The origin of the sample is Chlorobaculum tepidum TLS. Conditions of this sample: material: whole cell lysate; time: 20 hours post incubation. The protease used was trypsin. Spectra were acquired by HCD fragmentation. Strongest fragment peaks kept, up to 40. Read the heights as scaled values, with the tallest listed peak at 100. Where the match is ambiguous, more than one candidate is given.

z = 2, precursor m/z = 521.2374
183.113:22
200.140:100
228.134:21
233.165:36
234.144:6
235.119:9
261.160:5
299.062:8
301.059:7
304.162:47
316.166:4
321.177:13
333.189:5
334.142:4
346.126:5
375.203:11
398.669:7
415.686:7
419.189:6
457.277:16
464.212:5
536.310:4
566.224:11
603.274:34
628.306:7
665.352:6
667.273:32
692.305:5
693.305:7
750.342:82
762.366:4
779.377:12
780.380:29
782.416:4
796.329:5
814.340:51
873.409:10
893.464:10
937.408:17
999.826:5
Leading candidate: NLFTM(ox)DER
Confidence in the match: secure
Modifications: oxidation on M5 | Error: +0.5 ppm | Share of listed intensity explained: 67% | Backbone bonds with an ion: 6 of 7 | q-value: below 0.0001
Fragment annotation: 200.140 [a2], 750.342 [y6-CH4SO], 814.340 [y6], 304.162 [y2], 233.165 [internal-LF-CO], 603.274 [y5-CH4SO], 667.273 [y5], 228.134 [b2], 375.203 [b3], 566.224 [y4], 398.669 [y6-H2O^2], 419.189 [y3], 464.212 [y7^2], 261.160 [internal-LF], 796.329 [y6-H2O], 334.142 [y5^2]